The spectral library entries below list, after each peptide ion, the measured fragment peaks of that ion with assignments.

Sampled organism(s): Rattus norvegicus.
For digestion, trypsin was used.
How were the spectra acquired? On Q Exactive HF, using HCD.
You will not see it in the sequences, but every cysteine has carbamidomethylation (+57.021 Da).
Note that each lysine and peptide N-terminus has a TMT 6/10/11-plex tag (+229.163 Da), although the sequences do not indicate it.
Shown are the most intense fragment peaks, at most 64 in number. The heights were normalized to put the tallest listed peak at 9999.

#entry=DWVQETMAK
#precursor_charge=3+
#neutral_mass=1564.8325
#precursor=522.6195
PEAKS
peak 101.072 / 2534 = immonium Q; peak 102.056 / 1760 = immonium E; peak 104.054 / 3181 = immonium M; peak 110.072 / 2544; peak 120.081 / 4504
peak 136.076 / 627; peak 157.098 / 641; peak 175.119 / 957; peak 184.113 / 629; peak 205.101 / 439
peak 213.087 / 718; peak 216.692 / 922; peak 216.718 / 1697; peak 230.171 / 3286 = cleaved tag; peak 235.109 / 819
peak 241.083 / 789; peak 248.183 / 947; peak 258.110 / 968 = int(QE); peak 299.099 / 518; peak 301.680 / 2330
peak 304.300 / 510; peak 315.677 / 435; peak 339.715 / 534; peak 341.147 / 571; peak 343.256 / 425
peak 345.198 / 1503 = b1; peak 359.211 / 1257; peak 376.276 / 9633 = y1; peak 400.277 / 721; peak 419.247 / 433
peak 446.312 / 445; peak 447.314 / 9999 = y2; peak 473.327 / 651; peak 476.307 / 1085; peak 487.308 / 520
peak 494.284 / 539; peak 499.345 / 2990; peak 501.289 / 449; peak 503.281 / 878 = a2; peak 505.320 / 3195
peak 531.278 / 4484 = b2; peak 541.796 / 653; peak 544.327 / 1385; peak 557.392 / 445; peak 578.356 / 4079 = y3
peak 590.322 / 469; peak 598.413 / 1708; peak 601.349 / 427; peak 602.354 / 1534 = a3; peak 630.347 / 6782 = b3
peak 652.392 / 1401; peak 655.438 / 818; peak 677.416 / 426; peak 678.418 / 798; peak 679.405 / 2311 = y4
peak 712.460 / 626; peak 758.405 / 2966 = b4; peak 767.412 / 555; peak 790.431 / 551 = y5-H2O; peak 808.451 / 1195 = y5
peak 887.448 / 1609 = b5; peak 914.515 / 1654; peak 970.490 / 777 = b6-H2O; peak 988.493 / 765 = b6
Match confidence: 0.99